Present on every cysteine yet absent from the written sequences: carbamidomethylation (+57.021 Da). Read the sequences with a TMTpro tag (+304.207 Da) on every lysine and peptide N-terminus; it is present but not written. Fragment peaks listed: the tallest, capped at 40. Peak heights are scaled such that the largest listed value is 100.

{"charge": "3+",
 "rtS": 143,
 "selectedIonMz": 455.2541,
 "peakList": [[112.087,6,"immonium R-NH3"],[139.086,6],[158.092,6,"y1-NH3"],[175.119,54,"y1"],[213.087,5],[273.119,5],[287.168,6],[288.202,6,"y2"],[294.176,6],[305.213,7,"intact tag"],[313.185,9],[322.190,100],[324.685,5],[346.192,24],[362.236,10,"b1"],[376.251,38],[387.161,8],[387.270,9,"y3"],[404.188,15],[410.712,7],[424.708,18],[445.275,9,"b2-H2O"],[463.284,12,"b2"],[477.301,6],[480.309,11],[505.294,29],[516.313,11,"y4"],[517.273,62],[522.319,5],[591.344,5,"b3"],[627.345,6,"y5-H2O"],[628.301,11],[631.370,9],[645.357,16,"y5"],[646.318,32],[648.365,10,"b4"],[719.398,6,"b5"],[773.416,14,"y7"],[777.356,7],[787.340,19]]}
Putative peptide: GTQGAEEVLR (confident, 99%)
Modified residues: only the fixed ones
Molecular formula: C51[13C]7H99N15[15N]2O20
Share of listed intensity explained: 30%
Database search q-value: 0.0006
Protein match: Plectin (PLEC, Q15149)
Position in protein: 1234-1243
Species: Homo sapiens
Neutral mass: 1362.740 Da

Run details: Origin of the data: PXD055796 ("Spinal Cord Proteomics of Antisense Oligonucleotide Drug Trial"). The sample was sourced from Homo sapiens. Sample conditions: run type: fraction series; material: spinal cord tissue; extract: high-pH reversed-phase peptide fraction; fraction: 43. The sample was digested using trypsin. For these measurements the instrument was Orbitrap Astral and fragmentation was done by HCD.